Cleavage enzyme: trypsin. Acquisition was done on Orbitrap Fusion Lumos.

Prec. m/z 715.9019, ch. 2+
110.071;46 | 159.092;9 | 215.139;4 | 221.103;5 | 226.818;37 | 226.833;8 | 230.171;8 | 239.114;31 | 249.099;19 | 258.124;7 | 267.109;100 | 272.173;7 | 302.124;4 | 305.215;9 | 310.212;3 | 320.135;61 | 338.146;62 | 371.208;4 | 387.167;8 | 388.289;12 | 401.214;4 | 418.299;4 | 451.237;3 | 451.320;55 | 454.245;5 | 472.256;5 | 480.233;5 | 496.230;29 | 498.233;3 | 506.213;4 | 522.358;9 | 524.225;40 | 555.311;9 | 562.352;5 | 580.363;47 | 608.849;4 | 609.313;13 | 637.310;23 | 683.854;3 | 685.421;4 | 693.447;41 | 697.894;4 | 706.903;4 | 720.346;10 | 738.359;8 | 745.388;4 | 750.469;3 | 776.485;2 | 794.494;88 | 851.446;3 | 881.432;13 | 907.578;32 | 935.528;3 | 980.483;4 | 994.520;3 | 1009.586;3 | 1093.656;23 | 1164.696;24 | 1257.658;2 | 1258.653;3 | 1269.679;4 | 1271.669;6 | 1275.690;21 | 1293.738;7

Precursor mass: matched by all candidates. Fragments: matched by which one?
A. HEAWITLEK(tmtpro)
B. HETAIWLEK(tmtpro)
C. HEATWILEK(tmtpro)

Pick A, HEAWITLEK(tmtpro).

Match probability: 0.99
Ions assigned:
* 110.07 = imm. H
* 159.09 = imm. W
* 215.14 = internal-IT
* 239.11 = a2
* 249.10 = b2-H2O
* 258.12 = internal-AW
* 267.11 = b2
* 305.22 = whole tag
* 320.14 = b3-H2O
* 338.15 = b3
* 371.21 = internal-AWI
* 387.17 = internal-EAW
* 451.32 = y1
* 472.26 = internal-AWIT
* 496.23 = a4
* 506.21 = b4-H2O
* 524.23 = b4
* 562.35 = y2-H2O
* 580.36 = y2
* 609.31 = a5
* 637.31 = b5
* 693.45 = y3
* 706.90 = precursor-H2O++
* 720.35 = b6-H2O
* 738.36 = b6
* 776.49 = y4-H2O
* 794.49 = y4
* 851.45 = b7
* 907.58 = y5
* 980.48 = b8
* 1093.66 = y6
* 1164.70 = y7
* 1293.74 = y8